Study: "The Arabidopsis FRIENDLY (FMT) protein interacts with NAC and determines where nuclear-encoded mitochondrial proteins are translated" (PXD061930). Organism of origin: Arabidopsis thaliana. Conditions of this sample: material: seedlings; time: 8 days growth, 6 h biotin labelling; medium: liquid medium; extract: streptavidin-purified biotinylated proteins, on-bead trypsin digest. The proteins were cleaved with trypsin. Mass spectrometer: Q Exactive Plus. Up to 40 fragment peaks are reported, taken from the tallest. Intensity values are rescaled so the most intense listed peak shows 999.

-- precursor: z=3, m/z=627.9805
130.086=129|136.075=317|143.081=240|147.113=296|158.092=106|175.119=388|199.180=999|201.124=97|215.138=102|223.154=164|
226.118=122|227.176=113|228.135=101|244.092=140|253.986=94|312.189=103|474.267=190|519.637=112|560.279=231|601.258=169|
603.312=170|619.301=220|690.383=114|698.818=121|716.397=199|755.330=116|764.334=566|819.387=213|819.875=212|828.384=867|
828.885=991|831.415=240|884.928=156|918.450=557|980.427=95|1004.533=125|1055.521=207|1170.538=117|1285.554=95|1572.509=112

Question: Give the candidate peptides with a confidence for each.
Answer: LIKDQNDHSDLEEGIR (prob. 0.99)

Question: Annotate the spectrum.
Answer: y1 = 175.119; y4 = 474.267; y5 = 603.312; y6 = 716.397; y7 = 831.415; y8 = 918.450; y9 = 1055.521; y10 = 1170.538; y13²⁺ = 764.334; y14²⁺ = 828.384; y15²⁺ = 884.928; b2 = 227.176; y1-NH3 = 158.092; y13-H2O²⁺ = 755.330; y14-H2O²⁺ = 819.387; y14-NH3²⁺ = 819.875; a2 = 199.180; DQ internal = 244.092; y14²⁺ isotope = 828.885

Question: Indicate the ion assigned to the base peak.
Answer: The peak at m/z 199.180 is the ion a2, which here means the first 2 residues (LI), charge 1+, minus CO.

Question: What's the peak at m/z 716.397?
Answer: It is y6 at m/z 716.397: the last 6 residues (LEEGIR), charge 1+.

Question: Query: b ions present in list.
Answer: b2.